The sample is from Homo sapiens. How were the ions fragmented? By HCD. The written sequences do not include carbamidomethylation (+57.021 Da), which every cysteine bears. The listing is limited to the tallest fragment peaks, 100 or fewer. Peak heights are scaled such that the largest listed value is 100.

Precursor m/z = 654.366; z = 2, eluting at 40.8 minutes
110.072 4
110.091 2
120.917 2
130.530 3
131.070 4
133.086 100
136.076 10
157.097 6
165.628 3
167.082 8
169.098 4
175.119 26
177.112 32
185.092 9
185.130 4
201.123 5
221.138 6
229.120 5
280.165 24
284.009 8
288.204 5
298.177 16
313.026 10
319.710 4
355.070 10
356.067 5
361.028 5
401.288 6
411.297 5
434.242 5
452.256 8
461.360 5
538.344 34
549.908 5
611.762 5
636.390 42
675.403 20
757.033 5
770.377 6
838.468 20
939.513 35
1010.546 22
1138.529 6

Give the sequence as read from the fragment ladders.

The precursor's neutral mass is 1306.717 Da, given m/z 654.366 and charge 2+.

From a start of water plus a proton (19.018), the y ions read from the C-terminal end:
y1 175.119: +156.101 = R
y2 288.204: +113.085 = L/I
y3 401.288: +113.084 = L/I
y4 538.344: +137.056 = H
y5 675.403: +137.059 = H
y6 838.468: +163.065 = Y
y7 939.513: +101.045 = T
y8 1010.546: +71.033 = A
What is left from the last y ion to MH+: 297.18 = a stretch of undetermined residues

With a proton (1.007) as the starting point, the b ladder from the N-terminus reads:
b2 185.092: +184.085 = a mass that would fit P + S
b3 298.177: +113.085 = L/I
b(n) 770.377: +472.200 = a stretch of undetermined residues

What the steps support is (184.085 Da)LATYHHLLR; they leave the rest open. L is written for L/I.

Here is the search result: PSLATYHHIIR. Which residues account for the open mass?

The gap of 184.085 is PS, calculated 184.085.
Whole peptide: calculated 1306.715 Da, measured 1306.717.

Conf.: 99%
Fragment ions:
m/z 175.12: y_1
m/z 288.20: y_2
m/z 401.29: y_3
m/z 538.34: y_4
m/z 675.40: y_5
m/z 838.47: y_6
m/z 939.51: y_7
m/z 1010.55: y_8
m/z 185.09: b_2
m/z 298.18: b_3
m/z 770.38: b_7
m/z 167.08: b_2-H2O
m/z 280.17: b_3-H2O
m/z 452.26: b_5-H2O
m/z 157.10: a_2
m/z 201.12: int SL
m/z 110.07: imm H
m/z 136.08: imm Y